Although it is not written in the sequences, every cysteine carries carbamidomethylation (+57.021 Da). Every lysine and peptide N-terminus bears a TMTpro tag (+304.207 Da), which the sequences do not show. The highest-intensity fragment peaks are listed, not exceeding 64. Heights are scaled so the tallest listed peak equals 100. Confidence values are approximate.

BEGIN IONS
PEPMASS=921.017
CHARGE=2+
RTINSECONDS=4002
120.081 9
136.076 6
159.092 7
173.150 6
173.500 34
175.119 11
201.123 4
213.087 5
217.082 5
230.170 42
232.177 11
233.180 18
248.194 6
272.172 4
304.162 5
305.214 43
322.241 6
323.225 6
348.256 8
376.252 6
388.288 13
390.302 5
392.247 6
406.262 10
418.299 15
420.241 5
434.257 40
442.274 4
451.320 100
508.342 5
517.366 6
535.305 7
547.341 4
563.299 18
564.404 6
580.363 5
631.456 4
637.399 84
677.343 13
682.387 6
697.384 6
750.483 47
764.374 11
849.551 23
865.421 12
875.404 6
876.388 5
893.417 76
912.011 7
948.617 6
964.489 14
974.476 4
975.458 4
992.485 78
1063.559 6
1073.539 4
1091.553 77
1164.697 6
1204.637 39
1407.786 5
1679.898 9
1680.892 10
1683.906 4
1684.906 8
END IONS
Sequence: EENSEVVIWK 0.99
Modifications: only the fixed ones; Calculated monoisotopic mass: 1840.0228 Da; Bond coverage: 9 of 9; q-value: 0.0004; Taxon: Rattus norvegicus; Residues whose order the peaks leave open: none
Ion assignments:
- 451.320: y1
- 637.399: y2
- 750.483: y3
- 849.551: y4
- 948.617: y5
- 1164.697: y7
- 1407.786: y9
- 434.257: b1
- 563.299: b2
- 677.343: b3
- 764.374: b4
- 893.417: b5
- 992.485: b6
- 1091.553: b7
- 1204.637: b8
- 875.404: b5-H2O
- 876.388: b5-NH3
- 974.476: b6-H2O
- 975.458: b6-NH3
- 1073.539: b7-H2O
- 406.262: a1
- 535.305: a2
- 865.421: a5
- 964.489: a6
- 1063.559: a7
- 912.011: p-H2O++
- 217.082: int SE
- 159.092: immonium W
- 305.214: tag ion

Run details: Sample origin: Rattus norvegicus. Sample conditions: material: whole brain. Proteins were proteolysed with trypsin. Fragmentation was carried out by HCD, with Orbitrap Fusion as the instrument.